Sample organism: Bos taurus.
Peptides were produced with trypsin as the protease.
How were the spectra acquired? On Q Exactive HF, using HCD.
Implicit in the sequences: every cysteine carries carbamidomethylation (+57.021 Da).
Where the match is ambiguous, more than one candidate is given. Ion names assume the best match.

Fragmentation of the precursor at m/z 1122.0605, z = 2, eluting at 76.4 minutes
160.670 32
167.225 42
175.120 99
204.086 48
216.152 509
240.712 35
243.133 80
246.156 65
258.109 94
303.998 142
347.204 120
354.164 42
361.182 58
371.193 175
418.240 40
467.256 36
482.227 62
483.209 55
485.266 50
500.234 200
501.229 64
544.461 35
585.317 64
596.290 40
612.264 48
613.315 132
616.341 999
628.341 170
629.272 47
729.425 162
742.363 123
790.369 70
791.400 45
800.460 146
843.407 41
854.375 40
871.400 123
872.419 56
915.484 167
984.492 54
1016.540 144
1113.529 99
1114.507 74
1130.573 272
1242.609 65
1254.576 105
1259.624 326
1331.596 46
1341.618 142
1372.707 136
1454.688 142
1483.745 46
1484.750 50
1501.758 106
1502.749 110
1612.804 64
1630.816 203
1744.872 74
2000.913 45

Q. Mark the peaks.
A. y1 at 175.120; y2 at 246.156; y3 at 347.204; y4 at 418.240; y6 at 616.341; y7 at 729.425; y8 at 800.460; y9 at 915.484; y10 at 1016.540; y11 at 1130.573; y12 at 1259.624; y13 at 1372.707; y14 at 1501.758; y15 at 1630.816; b2 at 243.133; b3 at 371.193; b4 at 500.234; b5 at 613.315; b6 at 742.363; b7 at 871.400; b8 at 984.492; b9 at 1113.529; y12-NH3 at 1242.609; y14-H2O at 1483.745; y15-H2O at 1612.804; b3-NH3 at 354.164; b4-H2O at 482.227; b4-NH3 at 483.209; b5-NH3 at 596.290; b7-NH3 at 854.375; a7 at 843.407; internal EQ at 258.109; y14-H2O iso1 at 1484.750; y14 iso1 at 1502.749

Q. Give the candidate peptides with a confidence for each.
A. LEQEIEELENTDALPTATAR
Match confidence: 99%
Probably mixed in: DLYANNVLSGGTTM(ox)YPGIADR (2+, m/z 1122.54): y3 at 361.182; y6 at 628.341; b7 at 790.369; y7 at 791.400; y12 at 1254.576; y13 at 1341.618; y14 at 1454.688